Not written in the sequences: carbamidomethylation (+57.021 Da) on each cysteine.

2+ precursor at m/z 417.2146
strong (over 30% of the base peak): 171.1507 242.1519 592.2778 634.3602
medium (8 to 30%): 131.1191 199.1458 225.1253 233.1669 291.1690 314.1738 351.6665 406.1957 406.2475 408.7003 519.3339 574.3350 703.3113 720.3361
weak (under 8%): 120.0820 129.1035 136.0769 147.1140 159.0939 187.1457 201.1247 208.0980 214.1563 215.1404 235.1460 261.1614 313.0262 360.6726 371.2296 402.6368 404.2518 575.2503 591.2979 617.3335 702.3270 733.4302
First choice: LQWN[Deamidated]GSK [firm, 99%]
Modified residues: deamidation on N4
Theoretical neutral mass: 832.4079 Da
Intensity explained: 52%
Bond coverage: 5 of 6
Ions assigned:
ion	m/z
y1	147.1140
y3	291.1690
y4	406.1957
y5	592.2778
y6	720.3361
y6(2+)	360.6726
b2	242.1519
y1-H2O	129.1035
y5-NH3	575.2503
y6-H2O	702.3270
y6-NH3	703.3113
y6-H2O(2+)	351.6665
b2-NH3	225.1253
a2	214.1563
p-NH3(2+)	408.7003
immonium W	159.0939

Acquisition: The sample was obtained from Homo sapiens. The proteins underwent trypsin digestion. Fragmentation used: HCD.